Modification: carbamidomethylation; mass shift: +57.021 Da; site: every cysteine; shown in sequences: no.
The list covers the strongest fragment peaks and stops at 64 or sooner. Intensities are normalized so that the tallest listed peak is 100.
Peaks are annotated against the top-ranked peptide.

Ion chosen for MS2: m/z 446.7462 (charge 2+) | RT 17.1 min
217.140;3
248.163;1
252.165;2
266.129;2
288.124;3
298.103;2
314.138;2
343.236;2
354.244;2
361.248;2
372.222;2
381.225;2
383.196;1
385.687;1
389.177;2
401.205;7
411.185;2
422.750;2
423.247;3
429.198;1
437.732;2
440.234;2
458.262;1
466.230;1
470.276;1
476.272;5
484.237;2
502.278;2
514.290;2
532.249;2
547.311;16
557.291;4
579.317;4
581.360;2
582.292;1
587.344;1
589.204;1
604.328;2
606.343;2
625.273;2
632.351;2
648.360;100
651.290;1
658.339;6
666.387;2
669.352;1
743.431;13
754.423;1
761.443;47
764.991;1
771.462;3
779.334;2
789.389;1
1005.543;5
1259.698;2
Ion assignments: 248.163 y2, 361.248 y3, 476.272 y4, 547.311 y5, 648.360 y6, 761.443 y7, 381.225 y7++, 532.249 b5, 343.236 y3-H2O, 458.262 y4-H2O, 743.431 y7-H2O, 372.222 y7-H2O++, 217.140 a2, 437.732 prec-H2O++, 401.205 internal-LTAD
Potential peptides:
* MLTADLTK: 0.99
Precursor mass error: +4.8 ppm
Share of listed intensity explained: 71%
Bond coverage: 6 of 7
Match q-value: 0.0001
Neutral mass: 891.478 Da
Stretches of unproven order: T7-K8

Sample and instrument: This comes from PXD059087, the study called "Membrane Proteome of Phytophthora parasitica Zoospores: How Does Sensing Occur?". Species of origin: Phytophthora nicotianae. Proteins were proteolysed with trypsin. The measurements were made on timsTOF Pro.